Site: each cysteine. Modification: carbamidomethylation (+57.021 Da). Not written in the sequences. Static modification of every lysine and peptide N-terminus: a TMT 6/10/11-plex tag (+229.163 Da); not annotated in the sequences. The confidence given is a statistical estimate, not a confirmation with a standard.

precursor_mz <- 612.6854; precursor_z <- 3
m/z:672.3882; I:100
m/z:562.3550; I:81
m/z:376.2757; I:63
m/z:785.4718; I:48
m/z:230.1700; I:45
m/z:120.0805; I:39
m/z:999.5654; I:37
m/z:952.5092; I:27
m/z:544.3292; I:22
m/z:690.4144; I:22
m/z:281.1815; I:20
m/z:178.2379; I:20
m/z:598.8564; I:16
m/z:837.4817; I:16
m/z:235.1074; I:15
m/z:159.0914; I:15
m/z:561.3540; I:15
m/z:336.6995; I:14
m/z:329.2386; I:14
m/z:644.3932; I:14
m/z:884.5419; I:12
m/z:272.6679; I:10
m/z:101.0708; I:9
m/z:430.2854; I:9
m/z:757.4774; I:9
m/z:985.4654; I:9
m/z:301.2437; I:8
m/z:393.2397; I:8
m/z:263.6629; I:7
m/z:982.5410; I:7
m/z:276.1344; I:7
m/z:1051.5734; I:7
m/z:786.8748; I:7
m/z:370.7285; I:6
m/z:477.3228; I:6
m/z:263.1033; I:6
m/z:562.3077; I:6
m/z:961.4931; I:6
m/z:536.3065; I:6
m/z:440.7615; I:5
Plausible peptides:
- VTNQLVDFQWK | confident, 99%
Modifications: only the fixed ones
Monoisotopic mass: 1835.0347 Da
From protein: COMM domain-containing protein 6 (COMMD6, A0ABI7VZT1)
Protein's organism: Felis catus
Precursor neutral mass: 1835.034 Da
Order taken from the database: none
Ions assigned: {"immonium Q": 101.0708, "immonium F": 120.0805, "immonium W": 159.0914, "cleaved tag": 230.1700, "DF-CO internal": 235.1074, "DF internal": 263.1033, "FQ internal": 276.1344, "a1+": 301.2437, "b1+": 329.2386, "y1+": 376.2757, "b2+": 430.2854, "b3+": 544.3292, "y2+": 562.3550, "a4+": 644.3932, "b4+": 672.3882, "y3+": 690.4144, "a5+": 757.4774, "b5+": 785.4718, "y4+": 837.4817, "b6+": 884.5419, "y5+": 952.5092, "b7-NH3+": 982.5410, "b7+": 999.5654, "y6+": 1051.5734}

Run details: The biological material was derived from Felis catus. Conditions of this sample: material: kidney medulla. The digestion used trypsin. Acquisition instrument: Orbitrap Fusion Lumos.